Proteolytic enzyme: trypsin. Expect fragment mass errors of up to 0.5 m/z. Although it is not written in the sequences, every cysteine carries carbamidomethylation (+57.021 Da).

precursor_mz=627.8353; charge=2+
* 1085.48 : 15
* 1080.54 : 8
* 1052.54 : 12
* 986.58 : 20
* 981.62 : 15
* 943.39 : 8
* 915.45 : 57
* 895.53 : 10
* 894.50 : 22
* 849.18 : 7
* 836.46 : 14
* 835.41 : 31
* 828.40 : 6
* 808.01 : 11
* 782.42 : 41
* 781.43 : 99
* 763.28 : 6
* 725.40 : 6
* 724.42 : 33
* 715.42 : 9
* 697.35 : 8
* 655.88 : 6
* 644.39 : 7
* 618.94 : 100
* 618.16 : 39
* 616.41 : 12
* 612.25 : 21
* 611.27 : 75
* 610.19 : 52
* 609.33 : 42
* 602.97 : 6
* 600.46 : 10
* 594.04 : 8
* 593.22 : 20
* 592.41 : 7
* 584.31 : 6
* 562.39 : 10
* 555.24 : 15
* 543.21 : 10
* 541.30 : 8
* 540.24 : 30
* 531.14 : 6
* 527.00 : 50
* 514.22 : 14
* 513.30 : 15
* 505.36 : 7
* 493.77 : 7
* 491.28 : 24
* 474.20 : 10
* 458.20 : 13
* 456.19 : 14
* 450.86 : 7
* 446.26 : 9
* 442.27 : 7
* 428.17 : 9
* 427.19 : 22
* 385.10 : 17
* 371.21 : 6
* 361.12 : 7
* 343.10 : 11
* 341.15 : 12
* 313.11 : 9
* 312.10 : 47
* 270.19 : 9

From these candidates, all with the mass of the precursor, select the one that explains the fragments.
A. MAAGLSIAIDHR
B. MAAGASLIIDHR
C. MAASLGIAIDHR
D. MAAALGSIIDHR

C, namely MAASLGIAIDHR. The number of matched b and y ions is 16 for A, 12 for B, 20 for C and 14 for D.

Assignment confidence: 99%
Labelled peaks:
| m/z | ion |
|---|---|
| 312.10 | y2 |
| 427.19 | y3 |
| 540.24 | y4 |
| 611.27 | y5 |
| 724.42 | y6 |
| 781.43 | y7 |
| 894.50 | y8 |
| 981.62 | y9 |
| 491.28 | y9^2+ |
| 1052.54 | y10 |
| 527.00 | y10^2+ |
| 562.39 | y11^2+ |
| 361.12 | b4 |
| 474.20 | b5 |
| 531.14 | b6 |
| 644.39 | b7 |
| 715.42 | b8 |
| 828.40 | b9 |
| 943.39 | b10 |
| 1080.54 | b11 |
| 593.22 | y5-H2O |
| 343.10 | b4-H2O |
| 456.19 | b5-H2O |
| 513.30 | b6-H2O |
| 697.35 | b8-H2O |
| 446.26 | a5 |
| 618.94 | parent-H2O^2+ |
| 428.17 | y3 isotope |
| 541.30 | y4 isotope |
| 594.04 | y5-H2O isotope |
| 612.25 | y5 isotope |
| 725.40 | y6 isotope |
| 782.42 | y7 isotope |
| 895.53 | y8 isotope |